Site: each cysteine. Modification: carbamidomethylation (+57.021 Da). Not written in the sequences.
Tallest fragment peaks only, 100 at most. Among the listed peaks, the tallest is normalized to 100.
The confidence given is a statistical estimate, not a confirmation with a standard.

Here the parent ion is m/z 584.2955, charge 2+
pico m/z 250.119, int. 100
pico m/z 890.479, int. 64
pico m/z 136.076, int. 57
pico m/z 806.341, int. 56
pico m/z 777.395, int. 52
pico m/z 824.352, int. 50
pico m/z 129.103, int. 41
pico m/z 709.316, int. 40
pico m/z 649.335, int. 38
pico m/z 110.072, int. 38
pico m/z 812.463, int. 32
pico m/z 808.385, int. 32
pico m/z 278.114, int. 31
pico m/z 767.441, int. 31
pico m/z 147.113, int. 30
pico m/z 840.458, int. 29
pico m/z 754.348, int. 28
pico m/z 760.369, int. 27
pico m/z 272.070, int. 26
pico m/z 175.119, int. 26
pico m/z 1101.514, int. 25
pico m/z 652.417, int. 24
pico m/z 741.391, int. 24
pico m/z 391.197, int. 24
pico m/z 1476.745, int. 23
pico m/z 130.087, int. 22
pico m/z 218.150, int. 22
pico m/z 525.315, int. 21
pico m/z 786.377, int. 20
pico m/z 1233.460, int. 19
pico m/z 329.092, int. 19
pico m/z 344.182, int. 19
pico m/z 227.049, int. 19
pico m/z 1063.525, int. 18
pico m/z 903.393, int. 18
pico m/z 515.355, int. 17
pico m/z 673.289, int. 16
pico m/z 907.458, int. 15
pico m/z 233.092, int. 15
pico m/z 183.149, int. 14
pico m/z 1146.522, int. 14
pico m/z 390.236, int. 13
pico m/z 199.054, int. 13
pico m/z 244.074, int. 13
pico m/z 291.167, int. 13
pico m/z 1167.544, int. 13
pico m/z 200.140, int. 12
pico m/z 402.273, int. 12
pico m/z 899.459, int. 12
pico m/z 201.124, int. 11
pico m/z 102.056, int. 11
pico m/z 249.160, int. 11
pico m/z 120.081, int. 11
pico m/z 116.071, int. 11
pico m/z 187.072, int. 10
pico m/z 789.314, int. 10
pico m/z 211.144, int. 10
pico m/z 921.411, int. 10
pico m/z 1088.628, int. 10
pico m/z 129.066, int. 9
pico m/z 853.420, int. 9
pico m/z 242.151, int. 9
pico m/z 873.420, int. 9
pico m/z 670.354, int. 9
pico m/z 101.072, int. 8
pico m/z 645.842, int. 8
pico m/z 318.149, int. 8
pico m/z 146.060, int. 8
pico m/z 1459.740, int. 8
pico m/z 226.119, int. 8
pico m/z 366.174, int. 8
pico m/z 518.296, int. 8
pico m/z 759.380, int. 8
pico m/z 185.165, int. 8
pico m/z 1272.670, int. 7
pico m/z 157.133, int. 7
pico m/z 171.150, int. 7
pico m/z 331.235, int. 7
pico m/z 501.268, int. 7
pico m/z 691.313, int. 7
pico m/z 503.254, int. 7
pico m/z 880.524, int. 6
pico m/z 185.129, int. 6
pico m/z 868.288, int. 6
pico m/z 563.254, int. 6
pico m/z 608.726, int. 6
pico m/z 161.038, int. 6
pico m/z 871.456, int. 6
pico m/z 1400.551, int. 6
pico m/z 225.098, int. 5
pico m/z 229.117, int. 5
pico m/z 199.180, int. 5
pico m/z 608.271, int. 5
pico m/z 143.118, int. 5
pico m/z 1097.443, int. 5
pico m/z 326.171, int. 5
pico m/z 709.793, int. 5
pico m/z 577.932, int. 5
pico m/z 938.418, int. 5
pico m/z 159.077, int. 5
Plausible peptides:
- NYLQMQVGSK: 99%
Modified residues: none | Formula: C50H82N14O16S | Monoisotopic mass: 1166.5754 Da | Error: +0.9 ppm | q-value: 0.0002 | Protein match: Chaperone protein DNAJ, putative (Tb09.211.1550, Q38E01) | Species: Trypanosoma brucei | Precursor neutral mass: 1166.576 Da
Identified fragments: 101.07 = Q immonium, 129.10 = y1-18, 130.09 = y1-17, 136.08 = Y immonium, 147.11 = y1, 250.12 = a2, 278.11 = b2, 291.17 = y3, 390.24 = y4, 391.20 = b3, 501.27 = y5-17, 518.30 = y5, 649.34 = y6, 759.38 = y7-18, 760.37 = y7-17, 777.40 = y7, 890.48 = y8

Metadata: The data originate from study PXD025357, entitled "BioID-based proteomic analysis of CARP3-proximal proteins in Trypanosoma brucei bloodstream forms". Source organism: Trypanosoma brucei. Conditions of this sample: material: cells; time: bloodstream form. Digestion enzyme: trypsin. Tandem mass spectra were obtained on Q Exactive. Fragment peaks have been charge-reduced to 1+ wherever their charge could be determined.